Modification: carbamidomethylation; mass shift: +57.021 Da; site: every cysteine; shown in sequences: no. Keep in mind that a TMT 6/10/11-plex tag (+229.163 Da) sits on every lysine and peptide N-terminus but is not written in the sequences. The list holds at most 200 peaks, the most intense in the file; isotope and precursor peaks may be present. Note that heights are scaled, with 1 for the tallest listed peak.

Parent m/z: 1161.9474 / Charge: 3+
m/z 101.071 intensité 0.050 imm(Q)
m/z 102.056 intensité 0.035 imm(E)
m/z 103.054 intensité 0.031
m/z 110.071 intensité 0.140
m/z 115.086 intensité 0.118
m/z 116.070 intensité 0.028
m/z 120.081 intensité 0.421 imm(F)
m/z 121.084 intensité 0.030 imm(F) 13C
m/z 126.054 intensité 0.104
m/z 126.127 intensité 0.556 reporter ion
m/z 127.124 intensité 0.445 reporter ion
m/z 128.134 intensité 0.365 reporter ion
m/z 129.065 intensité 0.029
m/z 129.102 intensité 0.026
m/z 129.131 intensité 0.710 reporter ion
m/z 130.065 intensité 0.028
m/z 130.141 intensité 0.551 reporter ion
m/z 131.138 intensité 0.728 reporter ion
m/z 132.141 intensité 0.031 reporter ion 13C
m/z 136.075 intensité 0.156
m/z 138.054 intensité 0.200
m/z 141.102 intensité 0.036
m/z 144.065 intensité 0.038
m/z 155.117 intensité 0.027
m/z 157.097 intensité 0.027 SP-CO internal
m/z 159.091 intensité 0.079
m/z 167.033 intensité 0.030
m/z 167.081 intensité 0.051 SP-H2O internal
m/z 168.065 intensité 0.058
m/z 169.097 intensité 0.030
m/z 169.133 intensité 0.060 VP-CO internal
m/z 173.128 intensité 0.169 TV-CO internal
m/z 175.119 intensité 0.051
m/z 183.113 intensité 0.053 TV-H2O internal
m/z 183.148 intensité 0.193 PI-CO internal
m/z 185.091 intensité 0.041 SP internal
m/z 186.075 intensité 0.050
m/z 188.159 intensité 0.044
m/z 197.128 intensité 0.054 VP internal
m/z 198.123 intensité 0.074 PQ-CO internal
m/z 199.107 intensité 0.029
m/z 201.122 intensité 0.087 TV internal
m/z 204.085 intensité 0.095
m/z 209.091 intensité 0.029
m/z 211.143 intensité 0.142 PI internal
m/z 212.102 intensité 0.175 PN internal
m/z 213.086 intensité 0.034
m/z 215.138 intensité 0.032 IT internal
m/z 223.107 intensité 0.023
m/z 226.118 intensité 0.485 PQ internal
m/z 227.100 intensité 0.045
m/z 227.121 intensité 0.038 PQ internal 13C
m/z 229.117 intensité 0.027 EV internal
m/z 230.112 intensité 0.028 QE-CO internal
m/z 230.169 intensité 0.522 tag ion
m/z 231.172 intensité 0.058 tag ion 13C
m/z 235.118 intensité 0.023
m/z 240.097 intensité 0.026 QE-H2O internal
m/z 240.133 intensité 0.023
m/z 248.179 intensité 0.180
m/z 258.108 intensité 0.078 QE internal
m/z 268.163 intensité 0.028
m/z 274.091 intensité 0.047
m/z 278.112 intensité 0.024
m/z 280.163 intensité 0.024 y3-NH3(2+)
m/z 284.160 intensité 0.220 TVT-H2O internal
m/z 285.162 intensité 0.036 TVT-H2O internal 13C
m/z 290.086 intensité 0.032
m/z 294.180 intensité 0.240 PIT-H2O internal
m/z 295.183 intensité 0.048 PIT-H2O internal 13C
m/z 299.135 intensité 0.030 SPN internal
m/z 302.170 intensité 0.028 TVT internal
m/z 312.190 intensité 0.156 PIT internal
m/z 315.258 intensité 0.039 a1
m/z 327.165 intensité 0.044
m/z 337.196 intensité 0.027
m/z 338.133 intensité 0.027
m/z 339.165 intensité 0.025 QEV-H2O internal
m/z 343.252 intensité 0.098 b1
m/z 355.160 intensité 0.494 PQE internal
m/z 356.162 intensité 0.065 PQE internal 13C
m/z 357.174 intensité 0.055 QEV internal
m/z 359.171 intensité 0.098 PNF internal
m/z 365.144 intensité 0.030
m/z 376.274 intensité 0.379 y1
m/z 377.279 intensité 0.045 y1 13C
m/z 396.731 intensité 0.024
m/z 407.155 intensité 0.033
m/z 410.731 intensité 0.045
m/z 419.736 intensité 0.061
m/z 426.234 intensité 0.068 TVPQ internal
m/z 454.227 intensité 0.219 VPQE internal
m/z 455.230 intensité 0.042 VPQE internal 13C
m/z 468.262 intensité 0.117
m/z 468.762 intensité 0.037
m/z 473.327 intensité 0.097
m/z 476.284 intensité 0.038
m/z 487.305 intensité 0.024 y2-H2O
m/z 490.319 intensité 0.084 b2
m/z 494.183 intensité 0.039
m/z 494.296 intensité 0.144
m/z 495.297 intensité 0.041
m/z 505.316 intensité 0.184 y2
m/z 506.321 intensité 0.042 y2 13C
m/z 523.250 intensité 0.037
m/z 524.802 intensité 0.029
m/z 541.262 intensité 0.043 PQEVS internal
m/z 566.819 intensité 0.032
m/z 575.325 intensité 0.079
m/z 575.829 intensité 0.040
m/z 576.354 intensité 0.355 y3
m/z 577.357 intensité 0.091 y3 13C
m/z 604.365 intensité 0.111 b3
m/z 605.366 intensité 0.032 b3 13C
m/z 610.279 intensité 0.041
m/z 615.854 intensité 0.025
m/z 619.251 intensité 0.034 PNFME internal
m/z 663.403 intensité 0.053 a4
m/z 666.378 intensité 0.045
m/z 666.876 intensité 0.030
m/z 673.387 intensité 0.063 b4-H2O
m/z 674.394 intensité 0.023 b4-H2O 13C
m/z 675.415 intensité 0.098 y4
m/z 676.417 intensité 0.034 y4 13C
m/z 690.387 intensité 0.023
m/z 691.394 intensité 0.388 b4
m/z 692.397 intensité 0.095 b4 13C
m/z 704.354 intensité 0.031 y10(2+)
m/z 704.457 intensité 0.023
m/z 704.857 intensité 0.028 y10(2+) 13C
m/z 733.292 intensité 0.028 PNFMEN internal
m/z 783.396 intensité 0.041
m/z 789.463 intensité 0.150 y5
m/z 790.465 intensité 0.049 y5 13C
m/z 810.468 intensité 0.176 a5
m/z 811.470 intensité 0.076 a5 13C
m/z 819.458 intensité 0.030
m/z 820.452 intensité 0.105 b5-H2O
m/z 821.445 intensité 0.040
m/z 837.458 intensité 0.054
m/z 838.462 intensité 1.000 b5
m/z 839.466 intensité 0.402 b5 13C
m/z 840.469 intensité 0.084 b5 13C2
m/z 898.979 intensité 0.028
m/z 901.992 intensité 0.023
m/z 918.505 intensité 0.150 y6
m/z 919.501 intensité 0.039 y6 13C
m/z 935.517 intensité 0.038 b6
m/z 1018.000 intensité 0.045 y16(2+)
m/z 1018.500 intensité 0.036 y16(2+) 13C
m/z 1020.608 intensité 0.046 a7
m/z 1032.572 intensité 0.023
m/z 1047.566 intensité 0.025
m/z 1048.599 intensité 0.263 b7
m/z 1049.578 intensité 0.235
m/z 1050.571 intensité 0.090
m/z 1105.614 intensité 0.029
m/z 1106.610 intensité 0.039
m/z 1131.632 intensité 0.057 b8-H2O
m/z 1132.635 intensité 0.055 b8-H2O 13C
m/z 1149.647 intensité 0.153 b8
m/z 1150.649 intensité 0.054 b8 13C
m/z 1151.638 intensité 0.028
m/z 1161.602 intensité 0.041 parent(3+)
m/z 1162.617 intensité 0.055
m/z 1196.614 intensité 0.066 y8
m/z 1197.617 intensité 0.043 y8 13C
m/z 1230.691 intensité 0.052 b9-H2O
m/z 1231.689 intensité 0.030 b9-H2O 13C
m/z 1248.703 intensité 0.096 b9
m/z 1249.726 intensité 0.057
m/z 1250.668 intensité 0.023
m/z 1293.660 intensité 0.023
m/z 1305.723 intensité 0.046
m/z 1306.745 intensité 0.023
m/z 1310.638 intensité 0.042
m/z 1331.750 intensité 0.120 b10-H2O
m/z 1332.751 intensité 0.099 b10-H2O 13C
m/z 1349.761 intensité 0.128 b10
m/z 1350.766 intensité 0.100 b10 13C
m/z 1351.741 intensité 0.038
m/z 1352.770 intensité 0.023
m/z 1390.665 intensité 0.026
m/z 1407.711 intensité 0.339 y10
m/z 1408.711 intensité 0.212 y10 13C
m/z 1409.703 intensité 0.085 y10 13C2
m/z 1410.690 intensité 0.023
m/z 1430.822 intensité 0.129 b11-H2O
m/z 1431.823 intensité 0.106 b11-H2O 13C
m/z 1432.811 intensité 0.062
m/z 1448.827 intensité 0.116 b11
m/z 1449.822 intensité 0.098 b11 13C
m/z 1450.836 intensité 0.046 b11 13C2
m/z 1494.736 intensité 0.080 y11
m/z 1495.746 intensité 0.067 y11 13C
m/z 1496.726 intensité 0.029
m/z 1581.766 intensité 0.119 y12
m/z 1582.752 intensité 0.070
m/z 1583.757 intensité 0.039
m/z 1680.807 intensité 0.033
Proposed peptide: LFNSFPITVTVPQEVSSPNFMENVAEK picked at isotope +1 (good, 90%)
Mods: only the fixed ones
Molecular formula: C153[13C]8H250N34[15N]2O47S
Neutral mass: 3482.820 Da (M+1 peak)

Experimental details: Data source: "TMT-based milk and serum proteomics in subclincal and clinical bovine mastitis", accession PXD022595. Sample origin: Bos taurus. Sample conditions: material: serum. Proteins were cut into peptides with trypsin. The experiment used Q Exactive as its mass spectrometer.